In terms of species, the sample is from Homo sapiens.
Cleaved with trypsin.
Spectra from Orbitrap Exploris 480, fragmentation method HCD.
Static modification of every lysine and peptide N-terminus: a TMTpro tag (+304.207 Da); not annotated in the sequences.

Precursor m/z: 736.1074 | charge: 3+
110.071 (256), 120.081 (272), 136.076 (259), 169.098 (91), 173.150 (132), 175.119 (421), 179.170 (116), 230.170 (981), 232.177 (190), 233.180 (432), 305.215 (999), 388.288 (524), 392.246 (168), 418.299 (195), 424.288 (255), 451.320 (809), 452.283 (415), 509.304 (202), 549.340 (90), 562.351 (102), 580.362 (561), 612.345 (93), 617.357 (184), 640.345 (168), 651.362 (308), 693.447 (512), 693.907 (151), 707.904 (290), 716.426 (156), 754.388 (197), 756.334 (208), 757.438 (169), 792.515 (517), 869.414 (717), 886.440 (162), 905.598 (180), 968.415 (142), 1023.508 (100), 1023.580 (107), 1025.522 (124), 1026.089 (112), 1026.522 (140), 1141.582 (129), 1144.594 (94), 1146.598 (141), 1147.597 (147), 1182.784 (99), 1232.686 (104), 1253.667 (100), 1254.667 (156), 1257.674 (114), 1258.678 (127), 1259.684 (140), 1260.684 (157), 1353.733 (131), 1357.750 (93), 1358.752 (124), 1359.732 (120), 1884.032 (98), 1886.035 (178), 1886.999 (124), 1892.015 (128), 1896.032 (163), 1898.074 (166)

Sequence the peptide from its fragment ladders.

The precursor appears at m/z 736.1074 with charge 3+; its neutral mass is 2205.300 Da.

y ladder as read from the C-terminus, with water plus a proton (19.018) as the base:
y1 451.320: +432.302 = K(+304.21)
y2 580.362: +129.042 = E
y3 693.447: +113.085 = L/I
y4 792.515: +99.068 = V
y5 905.598: +113.083 = L/I
Subtract the last y ion from the whole peptide (MH+): 1300.71 = an unresolved gap

b series | from N-terminus | start H+ (1.007):
b1 452.283: +451.276 = F with the terminal +304.21
b2 509.304: +57.021 = G
b3 640.345: +131.041 = M
b4 754.388: +114.043 = N
b5 869.414: +115.026 = D

Given the precursor mass, the b ion at 869.414 and the y ion at 905.598 break bonds that are 432.30 apart: K(+304.21)

Calculated mass 2205.301 Da; matched peptide FGMNDKIVIEK. Note that the steps do not separate L from I.

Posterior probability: 0.99
Labelled peaks:
- 120.081: imm. F
- 305.215: cleaved tag
- 424.288: a1
- 451.320: y1
- 452.283: b1
- 509.304: b2
- 562.351: y2-18
- 580.362: y2
- 612.345: a3
- 640.345: b3
- 651.362: b6(2+)
- 693.447: y3
- 707.904: b7(2+)
- 754.388: b4
- 757.438: b8(2+)
- 792.515: y4
- 869.414: b5
- 905.598: y5